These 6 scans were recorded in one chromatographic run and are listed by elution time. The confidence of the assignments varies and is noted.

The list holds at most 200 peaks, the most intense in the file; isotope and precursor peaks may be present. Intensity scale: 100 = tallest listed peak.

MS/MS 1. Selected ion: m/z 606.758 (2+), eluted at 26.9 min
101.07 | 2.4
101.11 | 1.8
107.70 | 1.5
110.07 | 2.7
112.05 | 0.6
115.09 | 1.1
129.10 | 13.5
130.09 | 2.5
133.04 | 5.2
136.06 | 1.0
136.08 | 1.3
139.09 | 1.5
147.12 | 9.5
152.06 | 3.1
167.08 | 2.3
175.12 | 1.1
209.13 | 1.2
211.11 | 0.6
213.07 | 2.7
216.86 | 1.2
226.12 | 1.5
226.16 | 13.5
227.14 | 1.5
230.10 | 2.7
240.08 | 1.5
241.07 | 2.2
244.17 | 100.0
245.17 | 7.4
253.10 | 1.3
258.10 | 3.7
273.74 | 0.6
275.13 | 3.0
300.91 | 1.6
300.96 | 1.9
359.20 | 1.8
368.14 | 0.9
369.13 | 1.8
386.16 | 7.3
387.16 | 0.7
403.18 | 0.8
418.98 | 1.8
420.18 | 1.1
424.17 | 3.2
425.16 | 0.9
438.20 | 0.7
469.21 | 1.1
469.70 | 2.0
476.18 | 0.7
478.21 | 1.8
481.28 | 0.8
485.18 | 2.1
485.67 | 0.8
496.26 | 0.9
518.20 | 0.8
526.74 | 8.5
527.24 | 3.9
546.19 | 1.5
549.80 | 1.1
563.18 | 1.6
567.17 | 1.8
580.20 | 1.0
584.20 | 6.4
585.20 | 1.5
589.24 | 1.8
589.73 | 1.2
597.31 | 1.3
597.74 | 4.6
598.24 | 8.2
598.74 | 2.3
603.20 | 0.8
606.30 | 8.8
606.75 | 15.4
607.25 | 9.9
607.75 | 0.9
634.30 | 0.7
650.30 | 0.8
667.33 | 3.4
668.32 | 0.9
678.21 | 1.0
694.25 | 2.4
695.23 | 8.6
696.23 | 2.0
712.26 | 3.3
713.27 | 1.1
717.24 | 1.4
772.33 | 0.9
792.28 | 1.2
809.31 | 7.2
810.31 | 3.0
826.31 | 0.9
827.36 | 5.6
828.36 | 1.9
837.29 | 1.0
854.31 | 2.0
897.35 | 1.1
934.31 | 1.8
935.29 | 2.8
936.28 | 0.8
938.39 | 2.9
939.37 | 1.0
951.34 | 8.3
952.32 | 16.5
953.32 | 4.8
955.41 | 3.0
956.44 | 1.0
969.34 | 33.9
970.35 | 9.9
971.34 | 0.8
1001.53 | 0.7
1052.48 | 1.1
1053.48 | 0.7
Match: C[+57.0215]PQC[+57.0215]GNHDPK (secure)
Labelled peaks:
mz,ion
101.07,Q immonium
101.11,K immonium
110.07,H immonium
129.10,y_1-H2O
130.09,y_1-NH3
133.04,a_1
147.12,y_1
226.12,int. PQ
226.16,y_2-H2O
227.14,y_2-NH3
230.10,a_2
240.08,b_2-H2O
244.17,y_2
245.17,y_2 iso1
253.10,int. HD
258.10,b_2
359.20,y_3
368.14,b_3-H2O
369.13,b_3-NH3
386.16,b_3
387.16,b_3 iso1
424.17,int. GNHD
469.70,y_8-NH3++
478.21,y_8++
485.18,b_8++
485.67,b_8++ iso1
496.26,y_4
526.74,y_9++
527.24,y_9++ iso1
546.19,b_4
598.24,p-NH3++
598.74,p-NH3++ iso1
606.75,p++
607.25,p++ iso1
607.75,p++ iso2
650.30,y_6-NH3
667.33,y_6
827.36,y_7
828.36,y_7 iso1
837.29,b_7-NH3
854.31,b_7
938.39,y_8-NH3
951.34,b_8-H2O
952.32,b_8-NH3
953.32,b_8-NH3 iso1
969.34,b_8
970.35,b_8 iso1
971.34,b_8 iso2
1052.48,y_9
1053.48,y_9 iso1

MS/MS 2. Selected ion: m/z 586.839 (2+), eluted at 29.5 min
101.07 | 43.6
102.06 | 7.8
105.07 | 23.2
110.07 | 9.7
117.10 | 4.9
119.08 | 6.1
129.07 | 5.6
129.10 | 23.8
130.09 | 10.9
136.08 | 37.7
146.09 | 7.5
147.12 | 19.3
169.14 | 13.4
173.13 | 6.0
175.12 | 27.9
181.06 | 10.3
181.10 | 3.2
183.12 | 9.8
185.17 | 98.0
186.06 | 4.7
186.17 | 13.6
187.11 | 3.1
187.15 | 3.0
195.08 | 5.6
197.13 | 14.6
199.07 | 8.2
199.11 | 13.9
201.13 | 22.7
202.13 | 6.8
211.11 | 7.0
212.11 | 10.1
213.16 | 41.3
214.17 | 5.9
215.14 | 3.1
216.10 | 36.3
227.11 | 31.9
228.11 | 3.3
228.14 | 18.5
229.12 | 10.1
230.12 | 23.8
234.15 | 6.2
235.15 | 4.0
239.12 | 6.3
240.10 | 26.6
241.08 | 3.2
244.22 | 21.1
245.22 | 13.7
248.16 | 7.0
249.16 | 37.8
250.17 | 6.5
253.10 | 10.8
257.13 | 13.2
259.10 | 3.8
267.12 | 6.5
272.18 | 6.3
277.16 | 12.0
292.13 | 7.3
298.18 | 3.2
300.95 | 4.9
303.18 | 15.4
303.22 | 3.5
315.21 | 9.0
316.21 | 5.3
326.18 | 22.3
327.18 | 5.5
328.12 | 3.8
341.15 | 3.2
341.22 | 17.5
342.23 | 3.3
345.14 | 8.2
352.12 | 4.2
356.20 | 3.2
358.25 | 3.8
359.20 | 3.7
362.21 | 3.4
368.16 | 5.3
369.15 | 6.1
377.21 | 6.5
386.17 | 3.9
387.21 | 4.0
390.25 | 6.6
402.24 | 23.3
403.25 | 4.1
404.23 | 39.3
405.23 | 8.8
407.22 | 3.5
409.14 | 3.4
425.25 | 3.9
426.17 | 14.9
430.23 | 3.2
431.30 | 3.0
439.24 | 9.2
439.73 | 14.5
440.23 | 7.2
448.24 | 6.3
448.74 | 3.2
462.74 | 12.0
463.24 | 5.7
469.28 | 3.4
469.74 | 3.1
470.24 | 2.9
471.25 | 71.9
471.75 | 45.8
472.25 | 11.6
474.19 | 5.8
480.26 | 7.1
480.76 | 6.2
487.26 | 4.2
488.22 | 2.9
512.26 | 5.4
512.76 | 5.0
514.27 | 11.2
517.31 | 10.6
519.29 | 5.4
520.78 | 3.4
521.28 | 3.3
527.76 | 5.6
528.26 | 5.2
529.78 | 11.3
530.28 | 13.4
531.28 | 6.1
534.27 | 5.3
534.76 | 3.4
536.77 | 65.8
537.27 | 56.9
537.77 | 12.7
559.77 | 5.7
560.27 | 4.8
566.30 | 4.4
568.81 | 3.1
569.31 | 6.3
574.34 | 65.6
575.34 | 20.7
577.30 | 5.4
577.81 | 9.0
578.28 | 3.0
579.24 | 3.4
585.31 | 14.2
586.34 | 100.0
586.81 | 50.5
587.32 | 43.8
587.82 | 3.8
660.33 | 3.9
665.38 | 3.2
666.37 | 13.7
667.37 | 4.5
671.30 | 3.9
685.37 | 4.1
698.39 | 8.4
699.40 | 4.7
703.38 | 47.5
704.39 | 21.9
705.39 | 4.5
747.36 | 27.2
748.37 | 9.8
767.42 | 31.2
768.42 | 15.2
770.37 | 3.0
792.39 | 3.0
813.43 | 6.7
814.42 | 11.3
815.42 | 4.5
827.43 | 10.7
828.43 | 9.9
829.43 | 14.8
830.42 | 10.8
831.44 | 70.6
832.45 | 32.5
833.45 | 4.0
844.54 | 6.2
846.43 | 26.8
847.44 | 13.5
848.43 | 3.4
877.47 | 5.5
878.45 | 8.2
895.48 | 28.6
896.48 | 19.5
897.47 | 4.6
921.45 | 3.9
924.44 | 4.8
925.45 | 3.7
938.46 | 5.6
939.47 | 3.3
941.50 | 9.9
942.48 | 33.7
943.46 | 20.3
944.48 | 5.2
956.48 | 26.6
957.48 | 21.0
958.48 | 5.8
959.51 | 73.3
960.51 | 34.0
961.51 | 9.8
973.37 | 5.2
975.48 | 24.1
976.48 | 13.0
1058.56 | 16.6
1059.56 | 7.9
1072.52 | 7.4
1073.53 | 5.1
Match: IVQQEGLTQR with an M+1 precursor (secure)
Labelled peaks:
mz,ion
101.07,Q immonium
102.06,E immonium
175.12,y_1
185.17,a_2
186.17,a_2 iso1
213.16,b_2
214.17,b_2 iso1
303.18,y_2
341.22,b_3
342.23,b_3 iso1
356.20,int. VQQ
368.16,int. QQE-H2O
386.17,int. QQE
387.21,y_3-NH3
404.23,y_3
405.23,y_3 iso1
407.22,y_7-H2O++
469.28,b_4
471.25,y_8-H2O++
471.75,y_8-H2O++ iso1
472.25,y_8-H2O++ iso2
480.26,y_8++
480.76,y_8++ iso1
517.31,y_4
574.34,y_5
575.34,y_5 iso1
685.37,y_6-H2O
703.38,y_6
704.39,y_6 iso1
705.39,y_6 iso2
813.43,y_7-H2O
814.42,y_7-NH3
831.44,y_7
832.45,y_7 iso1
833.45,y_7 iso2
941.50,y_8-H2O
942.48,y_8-NH3
959.51,y_8
960.51,y_8 iso1
961.51,y_8 iso2

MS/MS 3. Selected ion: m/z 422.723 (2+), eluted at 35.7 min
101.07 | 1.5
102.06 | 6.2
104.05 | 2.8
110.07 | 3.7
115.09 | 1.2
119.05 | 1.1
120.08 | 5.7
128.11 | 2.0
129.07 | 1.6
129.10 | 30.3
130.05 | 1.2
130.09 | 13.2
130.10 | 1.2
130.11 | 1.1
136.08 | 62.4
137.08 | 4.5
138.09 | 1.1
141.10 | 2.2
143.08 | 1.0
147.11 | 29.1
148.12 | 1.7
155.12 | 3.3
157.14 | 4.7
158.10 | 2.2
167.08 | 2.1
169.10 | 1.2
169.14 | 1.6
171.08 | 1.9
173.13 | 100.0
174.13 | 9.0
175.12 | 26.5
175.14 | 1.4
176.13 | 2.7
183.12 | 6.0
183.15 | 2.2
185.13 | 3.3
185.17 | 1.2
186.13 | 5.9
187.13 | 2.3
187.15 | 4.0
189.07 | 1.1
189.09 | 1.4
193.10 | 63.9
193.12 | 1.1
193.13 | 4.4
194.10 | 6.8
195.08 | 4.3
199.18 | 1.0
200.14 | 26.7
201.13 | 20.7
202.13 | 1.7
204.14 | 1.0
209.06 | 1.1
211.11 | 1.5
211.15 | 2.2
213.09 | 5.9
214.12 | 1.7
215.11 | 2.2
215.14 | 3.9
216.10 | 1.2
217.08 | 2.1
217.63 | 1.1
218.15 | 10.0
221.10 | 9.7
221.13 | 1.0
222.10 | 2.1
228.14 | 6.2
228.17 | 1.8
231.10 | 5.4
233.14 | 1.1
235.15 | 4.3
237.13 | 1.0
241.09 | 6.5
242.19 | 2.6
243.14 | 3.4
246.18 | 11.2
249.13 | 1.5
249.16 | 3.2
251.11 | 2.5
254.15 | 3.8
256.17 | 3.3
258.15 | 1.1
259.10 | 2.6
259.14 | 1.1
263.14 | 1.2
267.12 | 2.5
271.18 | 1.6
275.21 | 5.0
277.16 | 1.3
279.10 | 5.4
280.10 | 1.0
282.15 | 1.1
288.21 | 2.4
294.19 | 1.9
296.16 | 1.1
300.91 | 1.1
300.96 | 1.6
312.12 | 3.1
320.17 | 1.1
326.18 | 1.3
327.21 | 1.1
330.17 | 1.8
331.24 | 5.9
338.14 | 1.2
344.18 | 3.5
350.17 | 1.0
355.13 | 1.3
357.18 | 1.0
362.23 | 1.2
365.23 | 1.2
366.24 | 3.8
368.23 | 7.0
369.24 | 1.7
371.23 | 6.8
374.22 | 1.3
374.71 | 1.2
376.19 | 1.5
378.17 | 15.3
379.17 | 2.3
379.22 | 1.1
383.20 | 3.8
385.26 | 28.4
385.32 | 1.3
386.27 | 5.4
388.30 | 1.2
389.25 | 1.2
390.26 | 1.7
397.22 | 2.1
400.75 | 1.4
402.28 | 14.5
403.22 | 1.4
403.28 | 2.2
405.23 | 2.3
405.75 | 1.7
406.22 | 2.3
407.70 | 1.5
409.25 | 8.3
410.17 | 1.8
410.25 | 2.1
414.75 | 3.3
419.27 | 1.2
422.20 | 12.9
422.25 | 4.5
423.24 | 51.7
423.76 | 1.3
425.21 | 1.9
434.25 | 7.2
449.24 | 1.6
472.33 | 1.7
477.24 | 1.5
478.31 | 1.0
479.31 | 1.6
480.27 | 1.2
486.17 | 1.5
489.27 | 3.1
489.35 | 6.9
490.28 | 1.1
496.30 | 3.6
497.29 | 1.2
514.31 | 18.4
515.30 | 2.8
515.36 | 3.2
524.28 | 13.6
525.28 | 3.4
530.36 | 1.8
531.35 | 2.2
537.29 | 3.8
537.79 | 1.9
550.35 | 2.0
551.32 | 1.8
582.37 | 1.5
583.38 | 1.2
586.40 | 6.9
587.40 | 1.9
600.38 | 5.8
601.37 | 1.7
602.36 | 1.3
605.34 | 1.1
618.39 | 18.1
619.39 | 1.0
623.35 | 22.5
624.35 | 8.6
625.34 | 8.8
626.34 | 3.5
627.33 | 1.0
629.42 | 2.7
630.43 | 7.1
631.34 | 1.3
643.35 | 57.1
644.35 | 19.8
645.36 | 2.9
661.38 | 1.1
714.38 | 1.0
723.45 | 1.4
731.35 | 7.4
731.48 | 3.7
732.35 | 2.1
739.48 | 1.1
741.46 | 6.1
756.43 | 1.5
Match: GYVDYVK with an M+1 precursor (secure)
Labelled peaks:
mz,ion
129.10,y_1-H2O
130.09,y_1-NH3
136.08,Y immonium
137.08,Y immonium iso1
147.11,y_1
148.12,y_1 iso1
193.10,a_2
194.10,a_2 iso1
221.10,b_2
222.10,b_2 iso1
228.17,y_2-H2O
246.18,y_2
320.17,b_3
378.17,int. YVD
379.17,int. YVD iso1
409.25,y_3
410.25,y_3 iso1
477.24,int. VDYV
524.28,y_4
525.28,y_4 iso1
605.34,y_5-H2O
623.35,y_5
624.35,y_5 iso1

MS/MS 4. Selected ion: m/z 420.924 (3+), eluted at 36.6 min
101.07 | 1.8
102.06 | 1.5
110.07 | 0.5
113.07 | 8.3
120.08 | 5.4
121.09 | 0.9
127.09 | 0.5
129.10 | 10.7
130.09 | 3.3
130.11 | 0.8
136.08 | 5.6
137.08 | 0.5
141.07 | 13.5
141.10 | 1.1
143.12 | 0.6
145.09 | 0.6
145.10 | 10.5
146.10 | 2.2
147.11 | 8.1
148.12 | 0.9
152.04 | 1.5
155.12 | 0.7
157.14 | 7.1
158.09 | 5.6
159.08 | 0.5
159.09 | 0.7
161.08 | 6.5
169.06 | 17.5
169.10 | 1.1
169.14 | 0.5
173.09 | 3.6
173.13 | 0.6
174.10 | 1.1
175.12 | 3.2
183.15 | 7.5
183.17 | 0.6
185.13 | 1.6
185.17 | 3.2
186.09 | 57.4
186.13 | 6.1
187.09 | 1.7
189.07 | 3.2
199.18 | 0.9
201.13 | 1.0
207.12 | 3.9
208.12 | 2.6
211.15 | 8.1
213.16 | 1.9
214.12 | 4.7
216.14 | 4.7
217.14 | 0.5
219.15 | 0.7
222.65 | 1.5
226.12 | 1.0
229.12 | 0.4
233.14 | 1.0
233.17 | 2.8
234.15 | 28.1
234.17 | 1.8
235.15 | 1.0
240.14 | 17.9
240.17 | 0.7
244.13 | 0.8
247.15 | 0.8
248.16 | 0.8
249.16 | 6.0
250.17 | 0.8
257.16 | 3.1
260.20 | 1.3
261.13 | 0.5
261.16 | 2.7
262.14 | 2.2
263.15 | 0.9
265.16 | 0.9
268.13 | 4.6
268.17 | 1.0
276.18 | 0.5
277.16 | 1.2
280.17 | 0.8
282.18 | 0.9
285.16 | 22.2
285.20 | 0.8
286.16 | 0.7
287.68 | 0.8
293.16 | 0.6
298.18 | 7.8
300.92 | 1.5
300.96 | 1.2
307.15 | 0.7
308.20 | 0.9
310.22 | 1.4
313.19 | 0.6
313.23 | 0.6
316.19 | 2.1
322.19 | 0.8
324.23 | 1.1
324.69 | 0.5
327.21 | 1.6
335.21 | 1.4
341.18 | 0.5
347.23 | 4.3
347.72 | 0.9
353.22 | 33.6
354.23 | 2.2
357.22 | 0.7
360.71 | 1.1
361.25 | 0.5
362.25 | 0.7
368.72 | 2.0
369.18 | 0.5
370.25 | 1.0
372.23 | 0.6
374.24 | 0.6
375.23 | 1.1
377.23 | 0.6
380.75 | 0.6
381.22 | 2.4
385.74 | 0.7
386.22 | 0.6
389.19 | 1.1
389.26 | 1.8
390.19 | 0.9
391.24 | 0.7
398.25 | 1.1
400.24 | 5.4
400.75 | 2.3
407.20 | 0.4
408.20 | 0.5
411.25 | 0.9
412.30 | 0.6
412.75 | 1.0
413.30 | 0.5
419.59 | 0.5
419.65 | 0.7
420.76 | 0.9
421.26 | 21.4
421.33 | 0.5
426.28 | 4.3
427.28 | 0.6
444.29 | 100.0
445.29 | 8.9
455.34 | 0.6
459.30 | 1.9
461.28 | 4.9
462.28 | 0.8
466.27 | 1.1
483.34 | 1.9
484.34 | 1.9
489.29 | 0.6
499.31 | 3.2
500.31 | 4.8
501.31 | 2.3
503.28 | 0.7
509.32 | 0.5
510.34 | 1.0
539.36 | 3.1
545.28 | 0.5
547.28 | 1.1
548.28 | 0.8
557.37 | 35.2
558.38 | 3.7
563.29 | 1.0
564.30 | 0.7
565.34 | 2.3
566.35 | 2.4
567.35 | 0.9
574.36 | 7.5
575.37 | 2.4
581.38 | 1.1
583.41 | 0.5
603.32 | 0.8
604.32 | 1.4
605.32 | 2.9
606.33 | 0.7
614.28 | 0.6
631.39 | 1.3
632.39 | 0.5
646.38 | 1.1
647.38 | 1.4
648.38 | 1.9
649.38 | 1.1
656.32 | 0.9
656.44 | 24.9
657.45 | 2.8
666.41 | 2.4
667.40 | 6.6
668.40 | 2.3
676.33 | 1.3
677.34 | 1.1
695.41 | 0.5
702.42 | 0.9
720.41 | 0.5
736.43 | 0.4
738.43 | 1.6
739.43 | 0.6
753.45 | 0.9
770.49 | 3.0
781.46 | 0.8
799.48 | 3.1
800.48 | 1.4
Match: AIYIPAATPSKK with an M+1 precursor (outside chance)
Labelled peaks:
mz,ion
129.10,y_1-H2O
130.09,y_1-NH3
130.11,y_1-H2O iso1
136.08,Y immonium
137.08,Y immonium iso1
147.11,y_1
148.12,y_1 iso1
157.14,a_2
185.13,b_2
391.24,y_8-H2O++
400.24,y_8++
400.75,y_8++ iso1
459.30,y_4
461.28,b_4
631.39,y_6
632.39,y_6 iso1
702.42,y_7
799.48,y_8
800.48,y_8 iso1

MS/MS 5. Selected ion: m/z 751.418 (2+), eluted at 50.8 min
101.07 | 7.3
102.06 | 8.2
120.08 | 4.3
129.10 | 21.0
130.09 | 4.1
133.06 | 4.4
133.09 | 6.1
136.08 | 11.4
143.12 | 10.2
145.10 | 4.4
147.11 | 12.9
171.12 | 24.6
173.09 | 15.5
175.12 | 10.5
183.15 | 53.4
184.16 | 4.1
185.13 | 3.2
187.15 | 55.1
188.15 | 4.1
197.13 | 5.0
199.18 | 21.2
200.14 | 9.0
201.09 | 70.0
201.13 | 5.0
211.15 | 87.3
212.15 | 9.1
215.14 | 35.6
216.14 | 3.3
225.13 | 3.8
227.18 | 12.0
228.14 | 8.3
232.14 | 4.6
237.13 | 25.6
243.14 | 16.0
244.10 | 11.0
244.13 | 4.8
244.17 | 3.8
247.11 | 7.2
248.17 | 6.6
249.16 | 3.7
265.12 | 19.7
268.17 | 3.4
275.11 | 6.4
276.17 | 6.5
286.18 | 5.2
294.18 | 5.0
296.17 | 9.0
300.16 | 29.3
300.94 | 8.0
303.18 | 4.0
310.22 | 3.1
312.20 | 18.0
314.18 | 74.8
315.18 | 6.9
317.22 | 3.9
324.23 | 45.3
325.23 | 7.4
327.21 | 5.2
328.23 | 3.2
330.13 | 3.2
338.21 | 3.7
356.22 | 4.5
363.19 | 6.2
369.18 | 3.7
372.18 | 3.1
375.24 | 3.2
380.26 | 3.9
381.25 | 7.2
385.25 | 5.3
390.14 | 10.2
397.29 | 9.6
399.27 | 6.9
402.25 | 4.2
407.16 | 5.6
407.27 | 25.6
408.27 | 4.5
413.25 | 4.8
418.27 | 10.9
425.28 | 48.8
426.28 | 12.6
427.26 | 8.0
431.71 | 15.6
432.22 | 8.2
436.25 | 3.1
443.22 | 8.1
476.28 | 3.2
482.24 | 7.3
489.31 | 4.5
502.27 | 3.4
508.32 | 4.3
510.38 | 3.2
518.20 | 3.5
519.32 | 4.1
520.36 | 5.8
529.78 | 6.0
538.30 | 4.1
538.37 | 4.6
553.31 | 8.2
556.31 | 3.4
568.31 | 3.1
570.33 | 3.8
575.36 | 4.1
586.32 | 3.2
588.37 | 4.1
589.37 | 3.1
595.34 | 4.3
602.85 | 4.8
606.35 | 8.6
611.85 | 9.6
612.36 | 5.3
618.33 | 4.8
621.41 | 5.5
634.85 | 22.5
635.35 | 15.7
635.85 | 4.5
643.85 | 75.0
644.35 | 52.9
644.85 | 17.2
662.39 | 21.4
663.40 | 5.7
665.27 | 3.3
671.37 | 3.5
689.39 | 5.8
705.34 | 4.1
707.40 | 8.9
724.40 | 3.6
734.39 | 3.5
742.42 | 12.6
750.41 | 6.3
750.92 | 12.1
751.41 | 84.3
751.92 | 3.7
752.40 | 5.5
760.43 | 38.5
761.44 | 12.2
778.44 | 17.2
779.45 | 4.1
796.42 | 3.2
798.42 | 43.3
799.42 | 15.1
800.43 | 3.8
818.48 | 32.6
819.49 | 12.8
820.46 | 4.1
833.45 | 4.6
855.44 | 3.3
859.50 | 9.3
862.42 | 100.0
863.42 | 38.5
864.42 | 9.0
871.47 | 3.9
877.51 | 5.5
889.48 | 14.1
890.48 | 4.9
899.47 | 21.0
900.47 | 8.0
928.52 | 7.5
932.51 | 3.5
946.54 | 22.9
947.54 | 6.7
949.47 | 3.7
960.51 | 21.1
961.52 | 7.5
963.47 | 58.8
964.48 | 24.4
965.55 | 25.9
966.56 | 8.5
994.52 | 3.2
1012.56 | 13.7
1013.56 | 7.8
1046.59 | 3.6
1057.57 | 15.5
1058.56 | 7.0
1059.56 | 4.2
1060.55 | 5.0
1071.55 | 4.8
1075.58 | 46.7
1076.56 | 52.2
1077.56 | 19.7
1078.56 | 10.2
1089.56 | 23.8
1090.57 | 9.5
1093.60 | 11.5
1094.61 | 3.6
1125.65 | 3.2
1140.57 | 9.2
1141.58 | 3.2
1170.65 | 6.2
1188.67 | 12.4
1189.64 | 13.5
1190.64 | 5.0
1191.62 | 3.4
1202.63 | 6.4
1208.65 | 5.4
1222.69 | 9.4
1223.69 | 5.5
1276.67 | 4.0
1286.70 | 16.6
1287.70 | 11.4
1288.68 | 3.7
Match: no confident match

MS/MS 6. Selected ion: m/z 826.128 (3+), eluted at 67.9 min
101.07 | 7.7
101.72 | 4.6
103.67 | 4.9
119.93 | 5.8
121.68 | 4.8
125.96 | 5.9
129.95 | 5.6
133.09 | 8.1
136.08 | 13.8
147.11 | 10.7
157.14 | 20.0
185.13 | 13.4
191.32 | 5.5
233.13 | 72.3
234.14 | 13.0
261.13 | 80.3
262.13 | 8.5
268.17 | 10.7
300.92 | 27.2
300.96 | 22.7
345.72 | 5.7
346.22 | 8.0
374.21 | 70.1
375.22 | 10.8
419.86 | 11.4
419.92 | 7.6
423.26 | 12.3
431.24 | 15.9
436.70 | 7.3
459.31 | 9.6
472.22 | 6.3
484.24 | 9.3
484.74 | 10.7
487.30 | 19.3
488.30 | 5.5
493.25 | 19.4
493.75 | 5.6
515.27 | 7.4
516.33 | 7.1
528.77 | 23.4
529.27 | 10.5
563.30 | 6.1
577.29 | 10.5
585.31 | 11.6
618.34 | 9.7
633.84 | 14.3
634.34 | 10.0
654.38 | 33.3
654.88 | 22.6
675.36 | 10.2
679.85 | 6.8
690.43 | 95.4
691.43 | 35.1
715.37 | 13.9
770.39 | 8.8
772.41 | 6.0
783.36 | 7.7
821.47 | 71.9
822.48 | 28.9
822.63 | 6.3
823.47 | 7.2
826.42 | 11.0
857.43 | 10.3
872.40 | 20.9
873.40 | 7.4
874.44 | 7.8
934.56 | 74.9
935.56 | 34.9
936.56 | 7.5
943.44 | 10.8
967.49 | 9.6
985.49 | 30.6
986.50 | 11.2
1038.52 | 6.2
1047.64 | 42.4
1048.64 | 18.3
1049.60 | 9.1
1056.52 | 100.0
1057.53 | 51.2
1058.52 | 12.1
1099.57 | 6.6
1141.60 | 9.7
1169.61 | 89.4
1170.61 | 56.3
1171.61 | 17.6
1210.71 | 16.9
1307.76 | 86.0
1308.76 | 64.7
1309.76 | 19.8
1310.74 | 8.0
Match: AIN[+0.9840]GHLYSQALPYLIMPVAYLK (probable)
Labelled peaks:
mz,ion
101.07,Q immonium
136.08,Y immonium
147.11,y_1
157.14,a_2
185.13,b_2
233.13,int. PY-CO
234.14,int. PY-CO iso1
261.13,int. PY
262.13,int. PY iso1
268.17,int. PVA
345.72,y_6++
374.21,int. LPY
375.22,int. LPY iso1
423.26,y_3
431.24,int. PVAY
484.24,b_9-H2O++
484.74,b_9-H2O++ iso1
487.30,int. LPYL
488.30,int. LPYL iso1
493.25,b_9++
493.75,b_9++ iso1
528.77,b_10++
529.27,b_10++ iso1
585.31,b_11++
618.34,int. PYLIM
633.84,b_12++
634.34,b_12++ iso1
654.38,y_11++
654.88,y_11++ iso1
690.43,y_6
691.43,y_6 iso1
715.37,b_13++
770.39,b_7
821.47,y_7
822.48,y_7 iso1
857.43,b_8
934.56,y_8
935.56,y_8 iso1
936.56,y_8 iso2
967.49,b_9-H2O
985.49,b_9
986.50,b_9 iso1
1038.52,b_10-H2O
1047.64,y_9
1048.64,y_9 iso1
1056.52,b_10
1057.53,b_10 iso1
1058.52,b_10 iso2
1169.61,b_11
1170.61,b_11 iso1
1171.61,b_11 iso2
1210.71,y_10
1307.76,y_11
1308.76,y_11 iso1
1309.76,y_11 iso2

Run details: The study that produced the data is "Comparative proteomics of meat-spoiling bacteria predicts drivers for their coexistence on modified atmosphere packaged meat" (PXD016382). Sample details: material: bacterial cells; medium: meat simulation medium; time: exponential growth phase. Cleaved with trypsin. The instrument in this experiment was Q Exactive HF-X; ions were fragmented by HCD.